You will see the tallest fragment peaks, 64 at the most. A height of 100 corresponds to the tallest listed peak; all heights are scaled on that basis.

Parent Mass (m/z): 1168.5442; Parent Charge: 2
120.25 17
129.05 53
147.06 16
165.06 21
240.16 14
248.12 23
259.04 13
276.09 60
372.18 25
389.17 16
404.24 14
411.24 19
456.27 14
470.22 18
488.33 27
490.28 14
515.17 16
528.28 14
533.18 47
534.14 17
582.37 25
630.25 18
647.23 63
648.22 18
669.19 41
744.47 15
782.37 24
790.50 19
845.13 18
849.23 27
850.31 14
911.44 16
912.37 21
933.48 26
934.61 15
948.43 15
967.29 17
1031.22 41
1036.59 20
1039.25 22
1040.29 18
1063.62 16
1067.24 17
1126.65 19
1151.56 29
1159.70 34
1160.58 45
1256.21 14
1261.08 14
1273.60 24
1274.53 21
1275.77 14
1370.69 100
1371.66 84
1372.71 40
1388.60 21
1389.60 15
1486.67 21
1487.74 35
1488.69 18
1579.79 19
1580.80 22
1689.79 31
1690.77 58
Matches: {"FQKENPGFDFSGAEISGNYTK": "very strong"}
Elemental formula: C105H150N26O35 | Mass error: -0.8 ppm | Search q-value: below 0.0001 | Order not shown by the fragments: F1-Q2, G7-F8, S11-A13, G17-N18, Y19-T20
Assignments:
mz,ion
147.06,y1
411.24,y3
582.37,y5
669.19,y6
782.37,y7
911.44,y8
1126.65,y11
1273.60,y12
1388.60,y13
1689.79,y16
1031.22,y19++
276.09,b2
404.24,b3
533.18,b4
647.23,b5
744.47,b6
948.43,b8
129.05,y1-H2O
259.04,b2-NH3
515.17,b4-H2O
630.25,b5-NH3
248.12,y2 or a2
1159.70,precursor-H2O++
534.14,b4 M+1
648.22,b5 M+1
1274.53,y12 M+1
1389.60,y13 M+1

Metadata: The digest was prepared with trypsin. Measured on Orbitrap Fusion (HCD). Fragment m/z values are accurate only to about 0.5.